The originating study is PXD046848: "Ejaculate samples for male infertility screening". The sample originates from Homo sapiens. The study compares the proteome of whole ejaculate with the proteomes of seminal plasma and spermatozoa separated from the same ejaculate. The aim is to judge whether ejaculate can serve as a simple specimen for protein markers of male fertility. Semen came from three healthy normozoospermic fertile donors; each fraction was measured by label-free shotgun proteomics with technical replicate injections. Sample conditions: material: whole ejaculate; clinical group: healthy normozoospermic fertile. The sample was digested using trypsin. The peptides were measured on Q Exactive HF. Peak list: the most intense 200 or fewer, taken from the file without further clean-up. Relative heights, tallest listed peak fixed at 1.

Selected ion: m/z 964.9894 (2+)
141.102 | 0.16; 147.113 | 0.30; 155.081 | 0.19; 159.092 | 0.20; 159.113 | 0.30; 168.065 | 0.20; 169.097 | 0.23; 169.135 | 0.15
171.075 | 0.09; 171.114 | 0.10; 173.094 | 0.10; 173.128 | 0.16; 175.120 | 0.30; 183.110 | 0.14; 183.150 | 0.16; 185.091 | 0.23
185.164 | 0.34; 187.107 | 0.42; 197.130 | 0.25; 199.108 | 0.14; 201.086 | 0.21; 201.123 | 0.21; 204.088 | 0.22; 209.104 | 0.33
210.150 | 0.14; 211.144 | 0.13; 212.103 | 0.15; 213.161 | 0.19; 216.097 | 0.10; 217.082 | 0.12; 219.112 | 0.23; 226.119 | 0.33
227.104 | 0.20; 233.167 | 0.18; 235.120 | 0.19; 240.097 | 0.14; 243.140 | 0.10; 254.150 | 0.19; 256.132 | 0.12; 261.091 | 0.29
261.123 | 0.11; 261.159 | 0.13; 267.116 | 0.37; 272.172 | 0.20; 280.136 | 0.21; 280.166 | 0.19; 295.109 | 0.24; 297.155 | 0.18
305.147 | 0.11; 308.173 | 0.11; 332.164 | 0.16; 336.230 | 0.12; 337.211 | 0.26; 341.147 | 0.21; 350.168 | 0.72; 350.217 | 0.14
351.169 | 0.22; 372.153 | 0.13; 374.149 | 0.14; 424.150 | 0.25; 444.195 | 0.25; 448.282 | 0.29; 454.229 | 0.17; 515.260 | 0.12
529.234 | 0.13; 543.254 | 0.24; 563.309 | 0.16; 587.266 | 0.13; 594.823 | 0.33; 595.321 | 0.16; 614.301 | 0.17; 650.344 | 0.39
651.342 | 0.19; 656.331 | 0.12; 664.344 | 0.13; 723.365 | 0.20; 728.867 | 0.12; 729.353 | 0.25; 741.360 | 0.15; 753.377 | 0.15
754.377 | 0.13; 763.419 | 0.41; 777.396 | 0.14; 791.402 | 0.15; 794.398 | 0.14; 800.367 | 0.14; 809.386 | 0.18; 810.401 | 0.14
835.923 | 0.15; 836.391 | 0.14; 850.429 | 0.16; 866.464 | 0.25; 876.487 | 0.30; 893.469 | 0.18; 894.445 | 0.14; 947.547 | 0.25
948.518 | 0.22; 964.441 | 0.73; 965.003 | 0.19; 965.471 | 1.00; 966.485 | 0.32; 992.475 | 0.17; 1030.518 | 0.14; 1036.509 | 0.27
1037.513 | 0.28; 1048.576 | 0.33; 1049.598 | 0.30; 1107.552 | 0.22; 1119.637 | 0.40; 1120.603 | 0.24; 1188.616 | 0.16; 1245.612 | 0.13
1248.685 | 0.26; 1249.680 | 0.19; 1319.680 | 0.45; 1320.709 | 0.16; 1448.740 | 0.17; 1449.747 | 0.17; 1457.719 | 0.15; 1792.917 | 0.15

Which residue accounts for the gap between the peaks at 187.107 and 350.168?
It works out to 163.061, which fits tyrosine (Y) (residue mass 163.063).

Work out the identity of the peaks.
* 147.113 = y1
* 159.113 = a2
* 169.097 = b2-H2O
* 187.107 = b2
* 332.164 = b3-H2O
* 350.168 = b3
* 351.169 = b3 M+1
* 448.282 = y4
* 563.309 = y5
* 650.344 = y6
* 651.342 = y6 M+1
* 763.419 = y7
* 876.487 = y8
* 947.547 = y9
* 1048.576 = y10
* 1119.637 = y11
* 1248.685 = y12
* 1249.680 = y12 M+1
* 1319.680 = y13
* 1448.740 = y14
* 1449.747 = y14 M+1

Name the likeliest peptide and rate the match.
SVYMEAEATALLSDTSLK
Match confidence: very likely